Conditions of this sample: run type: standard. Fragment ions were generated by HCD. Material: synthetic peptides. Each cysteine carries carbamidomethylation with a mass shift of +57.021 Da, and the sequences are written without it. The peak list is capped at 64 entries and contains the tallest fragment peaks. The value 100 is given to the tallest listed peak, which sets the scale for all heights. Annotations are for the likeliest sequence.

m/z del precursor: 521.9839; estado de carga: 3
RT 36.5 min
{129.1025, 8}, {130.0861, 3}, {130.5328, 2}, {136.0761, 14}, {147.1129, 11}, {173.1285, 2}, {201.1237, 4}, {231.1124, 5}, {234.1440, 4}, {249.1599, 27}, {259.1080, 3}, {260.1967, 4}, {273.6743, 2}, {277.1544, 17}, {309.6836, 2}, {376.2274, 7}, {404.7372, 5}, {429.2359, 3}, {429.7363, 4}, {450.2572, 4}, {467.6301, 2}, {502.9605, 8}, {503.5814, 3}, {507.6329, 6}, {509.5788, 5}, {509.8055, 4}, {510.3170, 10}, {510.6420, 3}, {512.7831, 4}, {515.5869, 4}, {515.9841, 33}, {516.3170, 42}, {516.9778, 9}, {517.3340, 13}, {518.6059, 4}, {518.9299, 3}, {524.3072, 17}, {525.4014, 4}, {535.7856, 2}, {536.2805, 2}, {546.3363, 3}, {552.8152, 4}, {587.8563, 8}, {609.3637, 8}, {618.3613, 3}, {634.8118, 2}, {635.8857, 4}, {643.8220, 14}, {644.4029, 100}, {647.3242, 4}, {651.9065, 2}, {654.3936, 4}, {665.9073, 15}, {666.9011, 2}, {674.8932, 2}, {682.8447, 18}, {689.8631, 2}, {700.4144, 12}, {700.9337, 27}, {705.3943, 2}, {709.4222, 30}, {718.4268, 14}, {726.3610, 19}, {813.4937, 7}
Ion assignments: 147.11 y1 +K; 234.14 y2 +S; 517.33 y5 +GLL; 654.39 y6 +H; 376.23 y7²⁺ +P; 404.74 y8²⁺ +G; 509.81 y10²⁺ +PL; 587.86 y11²⁺ +R; 644.40 y12²⁺ +L; 700.93 y13²⁺ +L; 467.63 y13³⁺; 277.15 b2 +YL; 546.34 b4 +LR; 273.67 b4²⁺; 813.49 b7 +PLG; 524.31 b9²⁺ +PH; 552.82 b10²⁺ +G; 609.36 b11²⁺ +L; 665.91 b12²⁺ +L; 709.42 b13²⁺ +S; 129.10 y1-H2O; 130.09 y1-NH3; 635.89 y12-NH3²⁺; 700.41 b13-H2O²⁺; 249.16 a2; 515.98 parent-H2O³⁺; 516.32 parent-NH3³⁺; 173.13 int LS-CO; 201.12 int LS; 136.08 imm(Y)
First choice: YLLRPLGPHGLLSK (0.99)
Molecular formula: C74H122N20O17; Calculated mass: 1562.9297 Da; Precursor mass error: +0.1 ppm